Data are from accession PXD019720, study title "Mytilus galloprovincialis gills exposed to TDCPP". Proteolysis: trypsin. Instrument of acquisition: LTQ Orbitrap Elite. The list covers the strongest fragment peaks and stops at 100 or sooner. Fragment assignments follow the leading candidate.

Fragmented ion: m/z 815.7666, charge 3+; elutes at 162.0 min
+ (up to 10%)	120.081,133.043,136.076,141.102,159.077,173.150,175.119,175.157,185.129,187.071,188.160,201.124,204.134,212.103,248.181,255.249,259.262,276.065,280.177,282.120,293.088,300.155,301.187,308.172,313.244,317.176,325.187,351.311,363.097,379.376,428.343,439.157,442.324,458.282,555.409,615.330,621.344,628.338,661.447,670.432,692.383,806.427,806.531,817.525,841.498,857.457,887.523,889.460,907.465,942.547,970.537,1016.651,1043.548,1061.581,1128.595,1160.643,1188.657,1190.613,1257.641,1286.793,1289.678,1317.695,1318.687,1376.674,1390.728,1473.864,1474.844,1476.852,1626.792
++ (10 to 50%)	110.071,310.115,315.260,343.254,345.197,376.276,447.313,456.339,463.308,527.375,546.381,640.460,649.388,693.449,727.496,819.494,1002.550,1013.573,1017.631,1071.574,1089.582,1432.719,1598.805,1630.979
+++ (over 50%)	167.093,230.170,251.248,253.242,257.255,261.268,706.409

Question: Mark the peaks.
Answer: y1 +K[+229.1629] at 376.276 | y2 +S at 463.308 | y3 +W at 649.388 | y4 +G at 706.409 | y5 +L at 819.494 | y6 +H[+57.0215] at 1013.573 | y7 +D at 1128.595 | y8 +E at 1257.641 | b1 +[+229.1629]-L at 343.254 | b2 +I at 456.339 | b3 +A at 527.375 | b4 +L at 640.460 | b5 +S at 727.496 | b6 +C[+57.0215] at 887.523 | b7 +D at 1002.550 | b8 +S at 1089.582 | b9 +V at 1188.657 | b10 +E at 1317.695 | b11 +D at 1432.719 | b12 +H[+57.0215] at 1626.792 | y4-NH3++ at 345.197 | b8-H2O at 1071.574 | a1 at 315.260 | a2 at 428.343 | a8 at 1061.581 | a12 at 1598.805 | int(SC[+57.0215]D) at 363.097 | int(EDH[+57.0215]) at 439.157 | immonium H at 110.071 | immonium C(cam) at 133.043 | whole tag at 230.170 | b10 13C at 1318.687

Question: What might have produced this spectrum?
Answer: [+229.1629]-LIALSC[+57.0215]DSVEDH[+57.0215]LGWSK[+229.1629] [90%]

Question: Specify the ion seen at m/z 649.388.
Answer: Peak at m/z 649.388, assigned y3: the last 3 residues (WSK), charge 1+.